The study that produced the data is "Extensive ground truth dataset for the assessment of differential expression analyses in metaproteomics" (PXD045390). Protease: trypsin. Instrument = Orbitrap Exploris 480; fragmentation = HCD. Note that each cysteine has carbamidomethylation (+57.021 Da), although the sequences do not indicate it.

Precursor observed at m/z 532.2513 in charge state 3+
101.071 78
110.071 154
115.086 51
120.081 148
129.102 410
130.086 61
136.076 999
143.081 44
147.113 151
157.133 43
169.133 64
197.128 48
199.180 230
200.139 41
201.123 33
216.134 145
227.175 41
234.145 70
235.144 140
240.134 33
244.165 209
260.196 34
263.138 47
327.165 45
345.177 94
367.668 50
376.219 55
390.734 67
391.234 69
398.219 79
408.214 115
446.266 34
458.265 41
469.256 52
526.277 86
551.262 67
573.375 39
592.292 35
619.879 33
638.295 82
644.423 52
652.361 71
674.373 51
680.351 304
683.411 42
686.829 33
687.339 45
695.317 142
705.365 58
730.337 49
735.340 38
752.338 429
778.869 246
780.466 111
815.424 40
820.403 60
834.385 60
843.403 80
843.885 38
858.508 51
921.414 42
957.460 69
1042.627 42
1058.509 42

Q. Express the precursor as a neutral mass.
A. M = (m/z − 1.00728) × 3 = 1593.732 Da.

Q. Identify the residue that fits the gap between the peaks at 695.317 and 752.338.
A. They sit 57.021 apart, and that matches glycine (G) (residue mass 57.021).

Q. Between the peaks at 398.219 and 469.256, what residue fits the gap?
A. The spacing of 71.037 matches alanine (A), whose residue mass is 71.037.

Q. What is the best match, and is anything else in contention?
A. FLHAGPGYGGSCFPK
Estimated confidence: almost certain, 99%

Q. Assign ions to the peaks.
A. 110.07 Imm-H, 120.08 Imm-F, 129.10 y1-H2O, 130.09 y1-NH3, 136.08 Imm-Y, 147.11 y1, 244.17 y2, 367.67 y7-H2O++, 391.23 y3, 398.22 b3, 469.26 b4, 526.28 b5, 551.26 y4, 638.30 y5, 680.35 b7, 695.32 y6, 752.34 y7, 957.46 b10
Likely also present: IISKEPSGAWTHDITDAASK/4 at m/z 532.52, with 227.18 b2, 234.15 y2, 376.22 y4, 592.29 y6, 820.40 y8, 1058.51 y10